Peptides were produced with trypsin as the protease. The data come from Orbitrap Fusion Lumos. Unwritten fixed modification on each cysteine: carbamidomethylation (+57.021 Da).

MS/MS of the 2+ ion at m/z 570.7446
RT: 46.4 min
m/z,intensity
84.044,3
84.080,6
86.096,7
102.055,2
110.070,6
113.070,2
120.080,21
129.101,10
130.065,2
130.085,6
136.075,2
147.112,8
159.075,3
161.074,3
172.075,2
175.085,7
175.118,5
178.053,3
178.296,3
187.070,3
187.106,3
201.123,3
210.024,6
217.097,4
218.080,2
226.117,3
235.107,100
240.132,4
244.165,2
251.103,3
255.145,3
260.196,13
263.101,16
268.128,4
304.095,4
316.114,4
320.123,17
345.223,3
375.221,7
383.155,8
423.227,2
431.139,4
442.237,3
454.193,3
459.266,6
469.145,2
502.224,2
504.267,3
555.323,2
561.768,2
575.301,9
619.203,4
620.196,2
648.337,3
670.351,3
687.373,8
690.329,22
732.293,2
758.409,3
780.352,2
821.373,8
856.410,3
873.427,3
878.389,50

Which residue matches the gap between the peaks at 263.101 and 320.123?
The spacing of 57.022 matches glycine (G), whose residue mass is 57.021.

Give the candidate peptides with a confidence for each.
DFGMDAEDLK
Estimated confidence: confident, 99%
Other candidates: none in contention

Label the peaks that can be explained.
84.044 [immonium E-H2O]; 84.080 [immonium K-NH3]; 86.096 [immonium L/I]; 102.055 [immonium E]; 120.080 [immonium F]; 129.101 [y1-H2O]; 130.085 [y1-NH3]; 147.112 [y1]; 159.075 [internal DA-CO]; 187.070 [internal DA]; 235.107 [a2]; 260.196 [y2]; 263.101 [b2]; 304.095 [internal GMD]; 316.114 [internal DAE]; 320.123 [b3]; 375.221 [y3]; 431.139 [internal DAED]; 504.267 [y4]; 575.301 [y5]; 690.329 [y6]; 821.373 [y7]; 878.389 [y8]